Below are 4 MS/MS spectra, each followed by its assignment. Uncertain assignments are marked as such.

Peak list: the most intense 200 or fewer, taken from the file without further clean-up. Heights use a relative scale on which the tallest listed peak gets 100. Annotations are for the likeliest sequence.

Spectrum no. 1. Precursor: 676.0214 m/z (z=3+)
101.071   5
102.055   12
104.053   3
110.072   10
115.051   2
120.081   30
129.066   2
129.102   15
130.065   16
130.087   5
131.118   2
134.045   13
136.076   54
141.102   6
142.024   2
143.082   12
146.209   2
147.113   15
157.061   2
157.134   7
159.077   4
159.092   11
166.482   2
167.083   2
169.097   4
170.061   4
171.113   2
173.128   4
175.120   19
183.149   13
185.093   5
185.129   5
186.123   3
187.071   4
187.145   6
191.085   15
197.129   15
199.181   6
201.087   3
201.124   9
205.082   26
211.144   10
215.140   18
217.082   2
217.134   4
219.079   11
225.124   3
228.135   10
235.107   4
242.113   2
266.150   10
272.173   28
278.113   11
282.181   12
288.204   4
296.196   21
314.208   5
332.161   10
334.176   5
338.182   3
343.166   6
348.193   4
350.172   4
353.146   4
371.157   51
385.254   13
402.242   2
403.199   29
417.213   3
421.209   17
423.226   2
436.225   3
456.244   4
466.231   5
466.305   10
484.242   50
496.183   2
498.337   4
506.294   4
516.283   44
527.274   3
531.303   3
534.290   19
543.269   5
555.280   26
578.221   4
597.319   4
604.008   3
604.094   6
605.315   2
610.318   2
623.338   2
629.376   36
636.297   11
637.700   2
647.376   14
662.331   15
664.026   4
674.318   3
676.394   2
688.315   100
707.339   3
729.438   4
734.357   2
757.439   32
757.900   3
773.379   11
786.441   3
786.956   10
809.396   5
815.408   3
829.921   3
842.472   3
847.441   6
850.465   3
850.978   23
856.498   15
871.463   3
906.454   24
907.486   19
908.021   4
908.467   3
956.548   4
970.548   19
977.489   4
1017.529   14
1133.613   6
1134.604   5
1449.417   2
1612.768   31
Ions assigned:
1612.768 y15
120.081 imm. F
906.454 y7
296.196 b3-H2O
175.120 y1
215.140 b2
662.331 y5
197.129 b2-H2O
102.055 imm. E
266.150 y4++
187.145 a2
101.071 imm. Q
809.396 y6
314.208 b3
977.489 y8
104.053 imm. M
674.318 y12++
402.242 y3
Rank 1: LTVVPPAPSADAPFMEQVR at M+1, probability 99%
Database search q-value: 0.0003

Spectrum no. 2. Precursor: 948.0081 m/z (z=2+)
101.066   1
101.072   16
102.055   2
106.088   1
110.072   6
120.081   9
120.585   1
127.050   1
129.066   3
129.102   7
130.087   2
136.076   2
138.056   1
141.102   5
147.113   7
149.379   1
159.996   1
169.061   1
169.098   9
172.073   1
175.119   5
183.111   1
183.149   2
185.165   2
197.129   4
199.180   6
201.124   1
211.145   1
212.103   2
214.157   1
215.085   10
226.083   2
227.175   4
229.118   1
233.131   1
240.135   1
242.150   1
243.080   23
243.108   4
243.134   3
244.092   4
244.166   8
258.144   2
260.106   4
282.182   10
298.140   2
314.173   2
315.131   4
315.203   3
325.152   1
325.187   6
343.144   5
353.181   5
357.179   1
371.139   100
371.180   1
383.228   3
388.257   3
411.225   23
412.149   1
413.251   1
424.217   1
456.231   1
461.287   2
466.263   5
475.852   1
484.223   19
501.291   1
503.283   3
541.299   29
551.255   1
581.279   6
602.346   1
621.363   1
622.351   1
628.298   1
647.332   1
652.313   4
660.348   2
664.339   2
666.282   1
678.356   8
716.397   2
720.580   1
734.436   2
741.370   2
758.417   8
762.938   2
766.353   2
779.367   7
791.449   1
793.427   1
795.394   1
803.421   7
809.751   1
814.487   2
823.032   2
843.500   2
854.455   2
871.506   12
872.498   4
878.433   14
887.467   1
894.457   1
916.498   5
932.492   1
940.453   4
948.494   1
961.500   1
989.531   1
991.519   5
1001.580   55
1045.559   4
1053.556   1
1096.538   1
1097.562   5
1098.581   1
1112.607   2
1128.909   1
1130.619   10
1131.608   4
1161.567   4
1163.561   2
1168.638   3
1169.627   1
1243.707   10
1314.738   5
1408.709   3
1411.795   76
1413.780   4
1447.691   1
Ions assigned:
371.139 b3
1411.795 y13
1001.580 y9
541.299 y5
243.080 b2
411.225 internal PALE
484.223 b4
101.072 imm. Q
282.182 internal LPA
1243.707 y11
1130.619 y10
215.085 a2
169.098 internal PA
678.356 y6
244.166 y2
147.113 y1
129.102 y1-H2O
199.180 internal LL-CO
581.279 b5
110.072 imm. H
343.144 a3
1314.738 y12
141.102 internal PA-CO
652.313 b6
227.175 internal LL
243.134 internal LE
315.203 y3
183.149 internal LP-CO
1112.607 y10-H2O
102.055 imm. E
660.348 y6-H2O
130.087 y1-NH3
298.140 internal PEA
314.173 internal ALE
762.938 y14++
461.287 internal PLLH
501.291 y9++
456.231 a4
242.150 internal QL
622.351 y11++
791.449 y7
621.363 internal PALEPL
214.157 internal QL-CO
211.145 internal LP
Rank 1: C(pyrocam)VQLPALEPLLHPEAPK, probability 75%

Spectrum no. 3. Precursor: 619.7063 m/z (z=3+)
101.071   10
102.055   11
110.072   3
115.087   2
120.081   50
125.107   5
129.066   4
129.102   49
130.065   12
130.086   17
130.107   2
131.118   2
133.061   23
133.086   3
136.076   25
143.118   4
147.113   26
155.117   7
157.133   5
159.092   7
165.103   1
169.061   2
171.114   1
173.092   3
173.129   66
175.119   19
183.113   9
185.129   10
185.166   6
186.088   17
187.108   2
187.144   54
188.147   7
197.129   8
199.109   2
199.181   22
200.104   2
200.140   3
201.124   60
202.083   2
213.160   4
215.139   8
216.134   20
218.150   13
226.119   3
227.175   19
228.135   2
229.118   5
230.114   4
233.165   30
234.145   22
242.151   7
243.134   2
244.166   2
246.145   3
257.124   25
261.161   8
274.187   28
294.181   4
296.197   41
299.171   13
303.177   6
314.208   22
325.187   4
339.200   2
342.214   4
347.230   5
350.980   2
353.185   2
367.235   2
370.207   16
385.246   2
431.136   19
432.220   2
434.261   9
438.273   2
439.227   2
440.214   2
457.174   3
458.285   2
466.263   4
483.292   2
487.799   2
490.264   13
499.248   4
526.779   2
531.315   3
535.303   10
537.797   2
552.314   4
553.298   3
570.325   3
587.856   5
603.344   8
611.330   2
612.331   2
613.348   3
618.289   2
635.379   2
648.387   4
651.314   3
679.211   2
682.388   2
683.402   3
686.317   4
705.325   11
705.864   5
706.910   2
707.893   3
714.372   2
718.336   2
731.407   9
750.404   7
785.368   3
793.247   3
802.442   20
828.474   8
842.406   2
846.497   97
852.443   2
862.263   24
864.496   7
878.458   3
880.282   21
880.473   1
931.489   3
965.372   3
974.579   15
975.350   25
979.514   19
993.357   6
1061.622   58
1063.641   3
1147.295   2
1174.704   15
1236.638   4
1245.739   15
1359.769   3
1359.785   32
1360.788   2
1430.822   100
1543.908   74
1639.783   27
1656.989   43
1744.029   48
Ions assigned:
1430.822 y14
846.497 y8
1543.908 y15
173.129 a2
201.124 b2
1061.622 y10
187.144 internal TL-CO
129.102 y1-H2O
1744.029 y17
1656.989 y16
296.197 b3-H2O
1359.785 y13
147.113 y1
257.124 internal ANA
199.181 internal LL-CO
234.145 y2
314.208 b3
216.134 y2-H2O
227.175 internal LL
186.088 internal AN
130.086 y1-NH3
370.207 internal LANA
1245.739 y12
1174.704 y11
299.171 internal LAN
185.129 internal LA
434.261 y4
183.113 b2-H2O
197.129 internal TL-H2O
215.139 internal TL
188.147 internal TL-CO isotope
347.230 y3
157.133 internal LA-CO
587.856 y11++
531.315 y10++
706.910 y14-H2O++
199.109 internal PT
130.107 y1-H2O isotope
1360.788 y13 isotope
487.799 y9++
385.246 internal SLLA
171.114 internal PT-CO
Rank 1: LSLLANALSKPTLTSLSK, probability 99%
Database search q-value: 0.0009

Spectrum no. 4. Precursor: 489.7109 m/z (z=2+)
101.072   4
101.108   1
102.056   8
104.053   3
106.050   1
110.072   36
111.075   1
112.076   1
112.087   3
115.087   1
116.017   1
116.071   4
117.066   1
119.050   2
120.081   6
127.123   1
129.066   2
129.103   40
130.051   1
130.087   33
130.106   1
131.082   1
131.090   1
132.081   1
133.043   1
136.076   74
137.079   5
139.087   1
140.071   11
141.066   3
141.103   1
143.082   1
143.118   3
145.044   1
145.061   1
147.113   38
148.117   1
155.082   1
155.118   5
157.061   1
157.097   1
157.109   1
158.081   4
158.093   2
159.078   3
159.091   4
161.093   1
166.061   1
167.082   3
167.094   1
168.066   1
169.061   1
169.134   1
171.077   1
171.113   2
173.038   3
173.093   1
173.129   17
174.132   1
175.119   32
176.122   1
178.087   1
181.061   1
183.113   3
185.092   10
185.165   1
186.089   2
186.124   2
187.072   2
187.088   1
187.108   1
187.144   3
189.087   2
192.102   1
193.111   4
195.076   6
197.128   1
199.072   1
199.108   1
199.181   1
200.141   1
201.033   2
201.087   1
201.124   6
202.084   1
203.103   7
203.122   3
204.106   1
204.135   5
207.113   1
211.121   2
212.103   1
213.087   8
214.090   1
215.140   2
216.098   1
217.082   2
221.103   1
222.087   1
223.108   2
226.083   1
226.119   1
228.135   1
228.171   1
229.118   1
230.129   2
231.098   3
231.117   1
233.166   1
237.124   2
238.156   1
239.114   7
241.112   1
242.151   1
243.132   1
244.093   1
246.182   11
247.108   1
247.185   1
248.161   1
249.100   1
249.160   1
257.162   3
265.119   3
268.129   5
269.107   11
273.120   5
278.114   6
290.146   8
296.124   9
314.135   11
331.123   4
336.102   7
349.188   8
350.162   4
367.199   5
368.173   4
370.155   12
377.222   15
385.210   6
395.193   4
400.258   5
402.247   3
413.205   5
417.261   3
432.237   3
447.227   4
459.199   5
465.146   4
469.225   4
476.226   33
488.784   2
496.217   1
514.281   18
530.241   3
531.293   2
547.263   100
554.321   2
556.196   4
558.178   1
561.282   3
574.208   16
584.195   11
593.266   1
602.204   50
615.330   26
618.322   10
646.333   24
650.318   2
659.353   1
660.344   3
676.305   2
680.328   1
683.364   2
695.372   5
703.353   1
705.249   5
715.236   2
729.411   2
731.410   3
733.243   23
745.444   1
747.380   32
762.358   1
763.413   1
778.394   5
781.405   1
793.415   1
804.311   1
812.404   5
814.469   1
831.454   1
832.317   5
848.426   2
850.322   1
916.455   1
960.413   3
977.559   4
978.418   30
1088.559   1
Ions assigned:
136.076 imm. Y
602.204 b5
129.103 y1-H2O
147.113 y1
110.072 imm. H
130.087 y1-NH3
978.418 precursor
615.330 y5
733.243 b6
514.281 y4
574.208 a5
377.222 y3
370.155 internal THM
584.195 b5-H2O
246.182 y2
336.102 a3
832.317 b7
459.199 internal GYTH
137.079 imm. Y isotope
705.249 a6
778.394 y6
465.146 b4
469.225 internal THMV
368.173 internal HMV
104.053 imm. M
173.038 a2
201.033 b2
715.236 b6-H2O
131.090 y1-NH3 isotope
101.108 imm. K
228.171 y2-H2O
130.106 y1-H2O isotope
148.117 y1 isotope
247.185 y2 isotope
111.075 imm. H isotope
116.017 a1
Rank 1: C(pyrocam)GYTHMVK, probability 75%

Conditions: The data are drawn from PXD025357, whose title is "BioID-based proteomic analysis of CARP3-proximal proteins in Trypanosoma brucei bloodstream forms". Organism of origin: Trypanosoma brucei. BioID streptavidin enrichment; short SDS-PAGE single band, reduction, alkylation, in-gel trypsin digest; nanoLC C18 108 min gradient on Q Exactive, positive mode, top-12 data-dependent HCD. The proteins were cleaved with trypsin. Instrument | Q Exactive. Fragment peaks have been charge-reduced to 1+ wherever their charge could be determined.